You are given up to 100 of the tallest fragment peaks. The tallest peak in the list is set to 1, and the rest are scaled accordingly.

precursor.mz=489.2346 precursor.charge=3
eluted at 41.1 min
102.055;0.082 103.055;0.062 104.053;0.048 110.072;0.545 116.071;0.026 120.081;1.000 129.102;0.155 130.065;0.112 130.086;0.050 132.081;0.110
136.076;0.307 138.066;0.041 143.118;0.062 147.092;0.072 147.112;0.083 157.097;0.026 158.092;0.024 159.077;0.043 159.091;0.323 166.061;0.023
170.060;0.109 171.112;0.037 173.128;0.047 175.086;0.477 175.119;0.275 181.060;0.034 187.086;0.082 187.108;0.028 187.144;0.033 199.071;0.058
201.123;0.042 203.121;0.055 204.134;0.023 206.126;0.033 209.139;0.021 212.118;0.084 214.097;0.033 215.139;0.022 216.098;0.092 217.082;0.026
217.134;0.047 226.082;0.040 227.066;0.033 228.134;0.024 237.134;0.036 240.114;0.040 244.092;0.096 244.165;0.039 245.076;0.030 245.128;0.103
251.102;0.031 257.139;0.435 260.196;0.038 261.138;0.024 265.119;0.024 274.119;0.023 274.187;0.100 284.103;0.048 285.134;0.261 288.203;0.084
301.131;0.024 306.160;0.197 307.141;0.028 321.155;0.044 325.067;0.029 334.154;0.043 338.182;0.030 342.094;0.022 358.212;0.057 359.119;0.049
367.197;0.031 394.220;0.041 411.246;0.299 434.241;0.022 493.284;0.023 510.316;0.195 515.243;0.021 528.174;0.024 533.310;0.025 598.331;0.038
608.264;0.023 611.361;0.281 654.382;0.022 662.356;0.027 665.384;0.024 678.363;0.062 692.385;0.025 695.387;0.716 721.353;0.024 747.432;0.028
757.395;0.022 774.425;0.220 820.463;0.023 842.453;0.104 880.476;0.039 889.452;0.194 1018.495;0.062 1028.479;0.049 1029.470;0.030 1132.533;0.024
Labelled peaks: y1 (175.119); y2 (274.187); y3 (411.246); y3++ (206.126); y4 (510.316); y5 (611.361); y6 (774.425); y7 (889.452); y8 (1018.495); y9 (1132.533); b2 (334.154); y1-NH3 (158.092); y3-NH3 (394.220); y4-NH3 (493.284); y6-NH3 (757.395); a2 (306.160); int(TV-CO) (173.128); int(TV) (201.123); int(VH-CO) (209.139); int(NE-CO) (216.098); int(ED-CO) (217.082); int(NE-H2O) (226.082); int(ED-H2O) (227.066); int(VH) (237.134); int(NE) (244.092); int(ED) (245.076); int(YT) (265.119); int(WN) (301.131); int(TVH) (338.182); int(NED) (359.119); Imm-E (102.055); Imm-H (110.072); Imm-F (120.081); Imm-Y (136.076); Imm-W (159.091)
Putative IDs:
#1 FWNEDYTVHVR [99%]
Calculated monoisotopic mass: 1464.6786 Da; Precursor error: +2.3 ppm; Intensity explained: 51%; Stretches of unproven order: F1-W2

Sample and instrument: Sample species: Ovis aries. Sample details: strain: hair sheep. Proteolysis: trypsin. Instrument = Q Exactive Plus.